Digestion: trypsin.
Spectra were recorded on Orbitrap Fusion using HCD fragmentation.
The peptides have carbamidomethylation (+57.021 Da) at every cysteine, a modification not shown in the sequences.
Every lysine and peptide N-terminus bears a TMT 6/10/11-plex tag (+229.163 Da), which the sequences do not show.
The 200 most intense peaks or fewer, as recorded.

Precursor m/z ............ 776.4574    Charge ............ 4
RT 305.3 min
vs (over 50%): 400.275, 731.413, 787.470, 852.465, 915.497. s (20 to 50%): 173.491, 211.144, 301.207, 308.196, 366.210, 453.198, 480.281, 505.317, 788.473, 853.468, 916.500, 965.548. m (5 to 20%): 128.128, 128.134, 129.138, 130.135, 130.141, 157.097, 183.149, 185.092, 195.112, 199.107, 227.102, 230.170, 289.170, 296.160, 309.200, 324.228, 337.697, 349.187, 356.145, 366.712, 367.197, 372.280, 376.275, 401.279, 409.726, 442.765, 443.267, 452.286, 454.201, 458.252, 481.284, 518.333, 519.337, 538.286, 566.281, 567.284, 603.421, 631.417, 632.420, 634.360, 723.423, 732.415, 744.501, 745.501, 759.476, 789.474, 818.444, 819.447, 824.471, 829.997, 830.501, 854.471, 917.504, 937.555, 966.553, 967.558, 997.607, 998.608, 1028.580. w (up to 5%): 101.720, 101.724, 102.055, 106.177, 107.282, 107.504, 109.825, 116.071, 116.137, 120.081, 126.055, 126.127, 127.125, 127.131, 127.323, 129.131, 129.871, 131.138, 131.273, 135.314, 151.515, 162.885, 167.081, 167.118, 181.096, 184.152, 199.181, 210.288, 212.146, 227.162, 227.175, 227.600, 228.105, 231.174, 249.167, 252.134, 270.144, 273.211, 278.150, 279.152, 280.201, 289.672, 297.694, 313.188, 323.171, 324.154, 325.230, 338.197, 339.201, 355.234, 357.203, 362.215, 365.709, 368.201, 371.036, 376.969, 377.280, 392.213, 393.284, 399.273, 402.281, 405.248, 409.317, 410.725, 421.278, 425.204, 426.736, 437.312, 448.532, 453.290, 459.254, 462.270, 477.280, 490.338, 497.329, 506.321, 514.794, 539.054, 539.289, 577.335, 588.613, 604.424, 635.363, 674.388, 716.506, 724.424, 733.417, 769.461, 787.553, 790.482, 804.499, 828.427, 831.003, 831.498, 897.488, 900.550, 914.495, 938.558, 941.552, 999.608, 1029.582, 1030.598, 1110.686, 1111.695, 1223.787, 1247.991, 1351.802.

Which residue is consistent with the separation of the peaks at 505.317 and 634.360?
The interval measures 129.043 and matches glutamate (E), residue mass 129.043.

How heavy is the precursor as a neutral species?
3101.800 Da, i.e. (m/z − 1.00728) × 4.

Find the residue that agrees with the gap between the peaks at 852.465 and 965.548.
That is a gap of 113.083, so it matches leucine or isoleucine (L/I) (residue mass 113.084).

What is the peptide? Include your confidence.
AVPPEEIPPTAIPPIPLLLPSPEEK
Confidence: 99%
Other possibilities: none

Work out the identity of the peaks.
915.50 (y6) | 400.28 (b2) | 852.47 (b6) | 731.41 (y4) | 916.50 (y6 isotope) | 965.55 (b7) | 366.21 (y4²⁺) | 853.47 (b6 isotope) | 480.28 (PPTAI internal) | 453.20 (PPEE internal) | 308.20 (IPP internal) | 211.14 (IP internal) | 505.32 (y2) | 301.21 (b1) | 367.20 (PPTA internal) | 732.42 (y4 isotope) | 324.23 (IPL internal) | 966.55 (b7 isotope) | 183.15 (IP-CO internal) | 376.28 (y1) | 366.71 (y4²⁺ isotope) | 401.28 (b2 isotope) | 566.28 (PPEEI internal) | 818.44 (y5) | 230.17 (tag ion) | 723.42 (b5) | 631.42 (PPIPLL internal) | 634.36 (y3) | 518.33 (PPIPL internal) | 372.28 (a2) | 917.50 (y6 2nd isotope) | 830.50 (y13²⁺ isotope) | 128.13 (tag reporter) | 1028.58 (y7) | 481.28 (PPTAI internal isotope) | 830.00 (y13²⁺) | 458.25 (y6²⁺) | 854.47 (b6 2nd isotope) | 967.56 (b7 2nd isotope) | 130.14 (tag reporter) | 824.47 (a6) | 130.14 (tag reporter) | 937.56 (a7) | 185.09 (PS internal) | 128.13 (tag reporter) | 195.11 (PP internal) | 356.15 (PEE internal) | 454.20 (PPEE internal isotope) | 227.10 (PE internal) | 296.16 (PPT internal) | 819.45 (y5 isotope) | 129.14 (tag reporter) | 409.73 (y5²⁺) | 567.28 (PPEEI internal isotope) | 157.10 (PS-CO internal) | 632.42 (PPIPLL internal isotope) | 519.34 (PPIPL internal isotope) | 309.20 (IPP internal isotope) | 199.11 (PT internal) | 897.49 (y6-H2O) | 126.13 (tag reporter) | 724.42 (b5 isotope) | 127.13 (tag reporter) | 497.33 (b3) | 129.13 (tag reporter) | 577.34 (PPTAIP internal) | 506.32 (y2 isotope) | 938.56 (a7 isotope) | 368.20 (PPTA internal isotope) | 278.15 (PPT-H2O internal) | 273.21 (a1) | 127.13 (tag reporter) | 733.42 (y4 2nd isotope) | 421.28 (IPPI internal) | 635.36 (y3 isotope) | 102.06 (imm. E) | 270.14 (PTA internal) | 437.31 (IPLL internal) | 131.14 (tag reporter) | 402.28 (b2 2nd isotope) | 325.23 (IPL internal isotope) | 252.13 (PTA-H2O internal) | 1351.80 (y10) | 1029.58 (y7 isotope) | 377.28 (y1 isotope) | 831.00 (y13²⁺ 2nd isotope) | 167.12 (PP-CO internal) | 514.79 (y7²⁺) | 324.15 (PPE internal) | 181.10 (PT-H2O internal) | 184.15 (IP-CO internal isotope) | 405.25 (PPIP internal) | 167.08 (PS-H2O internal) | 831.50 (y13²⁺ 3rd isotope) | 231.17 (tag ion isotope) | 227.18 (LL internal) | 279.15 (PPT-H2O internal isotope) | 357.20 (y4-H2O²⁺) | 212.15 (IP internal isotope) | 199.18 (LL-CO internal)

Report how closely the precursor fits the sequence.
Taking 776.4581 as the calculated m/z, the error equals -0.9 ppm.

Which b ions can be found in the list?
b1, b2, b3, b5, b6 and b7.

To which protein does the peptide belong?
Titin (A0A480SN35), residues 4418 to 4442.